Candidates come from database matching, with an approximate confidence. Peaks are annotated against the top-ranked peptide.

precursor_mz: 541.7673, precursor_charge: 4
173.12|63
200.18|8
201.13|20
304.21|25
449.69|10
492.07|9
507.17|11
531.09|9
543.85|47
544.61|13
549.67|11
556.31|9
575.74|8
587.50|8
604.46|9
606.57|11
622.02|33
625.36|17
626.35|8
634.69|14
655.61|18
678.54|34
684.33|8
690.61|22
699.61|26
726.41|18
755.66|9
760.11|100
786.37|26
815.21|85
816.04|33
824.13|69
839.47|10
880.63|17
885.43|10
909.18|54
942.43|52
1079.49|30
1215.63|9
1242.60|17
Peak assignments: {"y2 +ER": 304.21, "y4 +HD": 556.31, "y6 +TE": 786.37, "y7 +V": 885.43, "y8 +G": 942.43, "y9 +H": 1079.49, "y10 +Y": 1242.60, "y10^2": 622.02, "y11^2 +L": 678.54, "y12^2 +Y": 760.11, "y12^3": 507.17, "y13^2 +Q": 824.13, "y13^3": 549.67, "y14^2 +I": 880.63, "y14^3": 587.50, "y15^2 +G": 909.18, "y15^3": 606.57, "y16^3 +F": 655.61, "b2 +SI": 201.13, "a2": 173.12}
Suggested sequence: SIFGIQYLYHGVTEHDER
Est. probability: 0.99
Modified residues: none
Chemical formula: C98H142N26O30
Monoisotopic mass: 2163.0385 Da
Mass error: +0.7 ppm
Intensity explained: 62%
Cleavages seen: 13 of 17
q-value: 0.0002
Observed mass: 2163.040 Da
Residues the ladder does not order: S1-I2, T13-E14, H15-D16, E17-R18

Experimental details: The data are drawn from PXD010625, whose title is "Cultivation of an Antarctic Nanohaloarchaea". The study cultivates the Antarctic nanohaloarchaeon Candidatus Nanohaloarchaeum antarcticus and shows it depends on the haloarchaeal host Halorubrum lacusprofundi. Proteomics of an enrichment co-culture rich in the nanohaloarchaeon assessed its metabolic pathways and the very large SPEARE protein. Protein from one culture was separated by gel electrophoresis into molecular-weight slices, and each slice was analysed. Enzyme: trypsin. Instrument | Orbitrap Fusion Lumos. Fragment tolerance: 0.5 m/z.